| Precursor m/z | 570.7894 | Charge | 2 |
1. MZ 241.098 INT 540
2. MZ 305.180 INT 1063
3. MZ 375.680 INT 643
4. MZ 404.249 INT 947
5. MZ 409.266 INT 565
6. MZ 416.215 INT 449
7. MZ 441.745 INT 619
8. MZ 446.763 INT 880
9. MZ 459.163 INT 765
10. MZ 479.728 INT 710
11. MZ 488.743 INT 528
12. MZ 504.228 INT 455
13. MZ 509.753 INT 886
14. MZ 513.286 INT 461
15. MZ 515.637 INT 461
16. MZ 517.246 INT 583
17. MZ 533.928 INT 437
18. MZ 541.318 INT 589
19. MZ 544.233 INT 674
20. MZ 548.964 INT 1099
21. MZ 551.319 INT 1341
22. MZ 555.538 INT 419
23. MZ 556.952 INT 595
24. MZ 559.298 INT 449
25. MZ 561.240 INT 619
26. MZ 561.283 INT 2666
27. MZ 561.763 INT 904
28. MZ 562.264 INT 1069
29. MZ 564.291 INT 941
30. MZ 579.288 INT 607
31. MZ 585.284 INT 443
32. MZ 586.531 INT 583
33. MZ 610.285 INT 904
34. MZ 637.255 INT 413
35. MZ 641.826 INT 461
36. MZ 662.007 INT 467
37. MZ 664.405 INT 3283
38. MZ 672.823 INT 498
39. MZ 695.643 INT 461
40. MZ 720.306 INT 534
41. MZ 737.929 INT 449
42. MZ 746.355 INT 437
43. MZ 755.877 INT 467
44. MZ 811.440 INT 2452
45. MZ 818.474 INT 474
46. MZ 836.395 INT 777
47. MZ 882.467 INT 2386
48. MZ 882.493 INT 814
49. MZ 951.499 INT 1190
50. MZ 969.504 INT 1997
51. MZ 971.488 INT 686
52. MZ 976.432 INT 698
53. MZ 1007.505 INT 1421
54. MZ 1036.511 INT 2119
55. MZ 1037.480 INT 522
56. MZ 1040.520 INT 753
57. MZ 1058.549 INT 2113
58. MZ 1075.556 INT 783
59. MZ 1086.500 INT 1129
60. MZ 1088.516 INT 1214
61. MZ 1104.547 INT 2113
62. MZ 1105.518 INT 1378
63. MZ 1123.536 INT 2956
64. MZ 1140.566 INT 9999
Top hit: NGSAM(ox)LFVSAK, very strong
Mods: oxidation on M5; Formula: C49H81N13O16S; Mass error: -0.2 ppm; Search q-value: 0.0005
Identified fragments:
mz,ion
305.180,y(3)+
404.249,y(4)+
551.319,y(5)+
664.405,y(6)+
811.440,y(7)+
882.467,y(8)+
441.745,y(8)++
969.504,y(9)+
836.395,b(8)+
818.474,y(8)-CH4SO+
951.499,y(9)-H2O+
241.098,b(3)-H2O+
459.163,b(5)-H2O+
720.306,b(7)-NH3+
1140.566,precursor+

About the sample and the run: Proteins were subjected to digestion with trypsin. The instrument used was timsTOF Pro.